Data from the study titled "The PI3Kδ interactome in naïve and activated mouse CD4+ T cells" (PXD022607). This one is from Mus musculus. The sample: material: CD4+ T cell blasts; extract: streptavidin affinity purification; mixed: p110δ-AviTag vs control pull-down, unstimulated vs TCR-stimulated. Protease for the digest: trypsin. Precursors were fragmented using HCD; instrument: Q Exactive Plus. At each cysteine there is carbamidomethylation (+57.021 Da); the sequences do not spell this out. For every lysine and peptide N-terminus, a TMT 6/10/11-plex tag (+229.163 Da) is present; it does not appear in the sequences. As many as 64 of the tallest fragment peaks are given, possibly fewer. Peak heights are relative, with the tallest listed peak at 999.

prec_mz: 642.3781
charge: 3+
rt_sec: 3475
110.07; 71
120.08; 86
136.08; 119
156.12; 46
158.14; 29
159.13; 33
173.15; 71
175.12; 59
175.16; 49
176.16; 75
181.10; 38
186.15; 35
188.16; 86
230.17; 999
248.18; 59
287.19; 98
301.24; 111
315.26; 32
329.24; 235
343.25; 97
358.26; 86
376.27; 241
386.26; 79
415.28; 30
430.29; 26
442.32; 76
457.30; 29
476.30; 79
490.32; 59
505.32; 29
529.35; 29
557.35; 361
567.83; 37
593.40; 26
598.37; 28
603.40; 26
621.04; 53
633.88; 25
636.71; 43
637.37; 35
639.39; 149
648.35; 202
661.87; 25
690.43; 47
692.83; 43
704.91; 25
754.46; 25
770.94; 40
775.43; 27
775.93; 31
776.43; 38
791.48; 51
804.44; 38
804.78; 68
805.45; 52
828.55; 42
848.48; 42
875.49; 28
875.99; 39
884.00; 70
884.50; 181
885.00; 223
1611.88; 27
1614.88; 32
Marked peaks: 376.27: y1; 490.32: y2; 603.40: y3; 690.43: y4; 791.48: y5; 639.39: y7++; 287.19: b1; 386.26: b2; 648.35: b4; 567.83: b6++; 661.87: b8++; 775.43: b10++; 358.26: a2; 120.08: imm(F); 230.17: cleaved tag
Sequence: GVFDKETSLNK (near certain)
Modified residues: only the fixed ones
Intensity explained: 41%
Bond coverage: 8 of 10
Protein match: Nuclear factor related to kappa-B-binding protein (Nfrkb, Q6PIJ4)
Protein positions: 551-561
Organism: Mus musculus
Observed mass: 1924.112 Da